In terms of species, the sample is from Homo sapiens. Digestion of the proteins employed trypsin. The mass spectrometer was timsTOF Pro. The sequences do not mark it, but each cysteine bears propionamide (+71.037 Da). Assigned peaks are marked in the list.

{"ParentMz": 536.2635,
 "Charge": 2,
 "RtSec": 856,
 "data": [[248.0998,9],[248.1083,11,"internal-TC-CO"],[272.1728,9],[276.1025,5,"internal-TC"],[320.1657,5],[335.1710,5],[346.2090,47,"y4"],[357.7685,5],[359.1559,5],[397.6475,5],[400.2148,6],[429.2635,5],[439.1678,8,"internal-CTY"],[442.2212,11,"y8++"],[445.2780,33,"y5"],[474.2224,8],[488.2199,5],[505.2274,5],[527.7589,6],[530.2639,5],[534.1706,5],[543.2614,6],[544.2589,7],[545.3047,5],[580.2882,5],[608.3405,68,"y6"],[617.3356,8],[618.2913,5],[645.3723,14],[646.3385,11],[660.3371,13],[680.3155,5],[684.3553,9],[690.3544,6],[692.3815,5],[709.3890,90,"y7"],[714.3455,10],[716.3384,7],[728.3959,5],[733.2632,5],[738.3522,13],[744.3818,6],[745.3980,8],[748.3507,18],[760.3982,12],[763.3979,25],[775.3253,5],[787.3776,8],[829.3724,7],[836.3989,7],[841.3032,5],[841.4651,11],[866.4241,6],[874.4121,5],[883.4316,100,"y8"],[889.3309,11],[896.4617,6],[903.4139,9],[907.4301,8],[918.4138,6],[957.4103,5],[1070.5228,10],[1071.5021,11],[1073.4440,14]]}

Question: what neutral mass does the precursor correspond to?
The calculation (m/z − 1.00728) × 2 returns 1070.512 Da.

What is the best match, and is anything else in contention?
STCTYVGAAK
Posterior probability: 99%

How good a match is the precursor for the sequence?
The theoretical m/z is 536.2606, which gives an error of +5.4 ppm.

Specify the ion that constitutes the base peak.
m/z 883.4316 is due to y8, that is, the last 8 residues (CTYVGAAK), charge 1+.

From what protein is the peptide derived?
GMP reductase 1 (GMPR, P36959), residues 314 to 323 (not unique: other genes encoding it, 1).